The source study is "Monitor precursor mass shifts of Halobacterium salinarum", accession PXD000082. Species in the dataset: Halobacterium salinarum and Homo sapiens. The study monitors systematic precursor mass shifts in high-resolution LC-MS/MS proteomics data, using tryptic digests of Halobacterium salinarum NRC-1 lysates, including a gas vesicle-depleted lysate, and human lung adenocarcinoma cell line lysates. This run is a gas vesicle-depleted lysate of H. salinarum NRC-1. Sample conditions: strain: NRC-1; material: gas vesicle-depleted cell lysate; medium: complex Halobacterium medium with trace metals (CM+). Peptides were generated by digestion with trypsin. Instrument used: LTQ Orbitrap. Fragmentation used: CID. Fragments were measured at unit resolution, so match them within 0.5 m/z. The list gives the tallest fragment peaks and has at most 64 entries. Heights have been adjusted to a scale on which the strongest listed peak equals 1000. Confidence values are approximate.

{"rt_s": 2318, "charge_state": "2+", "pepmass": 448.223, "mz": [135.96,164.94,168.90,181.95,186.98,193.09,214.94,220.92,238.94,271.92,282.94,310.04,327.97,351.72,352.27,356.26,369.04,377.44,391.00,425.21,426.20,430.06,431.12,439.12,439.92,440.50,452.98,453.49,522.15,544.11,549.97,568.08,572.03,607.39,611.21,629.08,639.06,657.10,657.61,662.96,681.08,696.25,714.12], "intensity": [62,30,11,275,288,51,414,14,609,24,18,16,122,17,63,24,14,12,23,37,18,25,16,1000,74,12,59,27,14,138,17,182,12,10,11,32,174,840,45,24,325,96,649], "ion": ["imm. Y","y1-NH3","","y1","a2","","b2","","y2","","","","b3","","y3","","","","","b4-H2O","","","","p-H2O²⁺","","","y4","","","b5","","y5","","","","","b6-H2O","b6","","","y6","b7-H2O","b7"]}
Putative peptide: DVLDTLGY (0.99)
Elemental formula: C40H62N8O15
Monoisotopic mass: 894.4335 Da
Bonds covered: 6 of 7
Order not fixed by the main ion series: D1-V2